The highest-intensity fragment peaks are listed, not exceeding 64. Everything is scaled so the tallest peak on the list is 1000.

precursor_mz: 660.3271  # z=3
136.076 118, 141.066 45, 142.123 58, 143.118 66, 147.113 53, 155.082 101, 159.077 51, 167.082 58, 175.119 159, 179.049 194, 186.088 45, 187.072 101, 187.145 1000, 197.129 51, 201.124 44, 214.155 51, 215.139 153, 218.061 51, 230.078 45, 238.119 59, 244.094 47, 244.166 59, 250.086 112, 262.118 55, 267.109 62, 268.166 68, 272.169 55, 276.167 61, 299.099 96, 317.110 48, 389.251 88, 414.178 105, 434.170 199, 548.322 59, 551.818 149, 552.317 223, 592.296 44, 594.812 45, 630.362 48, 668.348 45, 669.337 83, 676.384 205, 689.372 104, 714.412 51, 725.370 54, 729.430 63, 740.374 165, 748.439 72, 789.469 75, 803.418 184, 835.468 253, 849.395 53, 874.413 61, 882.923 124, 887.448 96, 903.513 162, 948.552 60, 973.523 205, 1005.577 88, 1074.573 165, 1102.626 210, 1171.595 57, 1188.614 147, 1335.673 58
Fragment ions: {"y1 +R": 175.119, "y2 +T": 276.167, "y3 +L": 389.251, "y4 +Y": 552.317, "y5 +H": 689.372, "y6 +N": 803.418, "y8 +GI": 973.523, "y9 +T": 1074.573, "y10 +N": 1188.614, "y10++": 594.812, "y11 +F": 1335.673, "y11++": 668.348, "y12++ +N": 725.370, "y15++ +GEE": 882.923, "b2 +TI": 215.139, "y10-NH3": 1171.595, "y15-NH3++": 874.413, "b2-H2O": 197.129, "a2": 187.145, "a3": 244.166, "int. TG-H2O": 141.066, "int. TG": 159.077, "int. GE": 187.072, "int. EN": 244.094, "int. NF": 262.118, "immonium Y": 136.076}
Call: TIGEENFNTGINHYLTR
Match probability: 99%
Molecular formula: C86H131N25O29; Precursor mass error: +2.5 ppm; Explained intensity: 50%; Neutral mass: 1977.959 Da
Likely co-fragmented peptide: DGGSVNLGMTVIR, 2+, precursor 659.84. Ions: b3 230.078, b4 317.110, y6 676.384, y7 789.469, y8 903.513

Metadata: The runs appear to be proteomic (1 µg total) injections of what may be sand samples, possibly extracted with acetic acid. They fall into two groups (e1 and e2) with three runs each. The sample was digested using trypsin. Precursors were fragmented using HCD.